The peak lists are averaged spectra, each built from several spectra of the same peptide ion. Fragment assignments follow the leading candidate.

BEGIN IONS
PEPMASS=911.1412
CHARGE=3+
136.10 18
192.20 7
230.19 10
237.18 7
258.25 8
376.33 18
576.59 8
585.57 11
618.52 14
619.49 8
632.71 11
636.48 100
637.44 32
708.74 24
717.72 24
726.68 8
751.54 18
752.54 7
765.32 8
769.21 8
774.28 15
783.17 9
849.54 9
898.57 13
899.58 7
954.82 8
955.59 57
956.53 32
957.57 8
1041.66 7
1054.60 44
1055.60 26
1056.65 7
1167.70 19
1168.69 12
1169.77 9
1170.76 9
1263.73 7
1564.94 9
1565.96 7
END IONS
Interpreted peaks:
  136.10 imm Y
  237.18 a2
  258.25 y2-NH3
  376.33 y3
  618.52 y5-H2O
  632.71 b12++
  636.48 y5
  637.44 y5 iso1
  717.72 b14-H2O++
  751.54 y6
  752.54 y6 iso1
  774.28 b15-H2O++
  783.17 b15++
  849.54 b8
  898.57 y7
  899.58 y7 iso1
  955.59 y8
  956.53 y8 iso1
  1054.60 y9
  1055.60 y9 iso1
  1167.70 y10
  1168.69 y10 iso1
  1564.94 b15
  1565.96 b15 iso1
Call: YTQSGGVRPFGLSTLIVGFDPYTQK
Certainty: probable
Next best: -
PTMs: none
Chemical formula: C126H191N31O37
Theoretical neutral mass: 2730.4017 Da
Order not fixed by the main ion series: Y1-R8, P9-L12, S13-L15, P21-Y22, T23-K25

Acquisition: The specimen is from Zea mays. For these spectra the fragmentation method was HCD. MS2 resolution: low (0.5 m/z tolerance).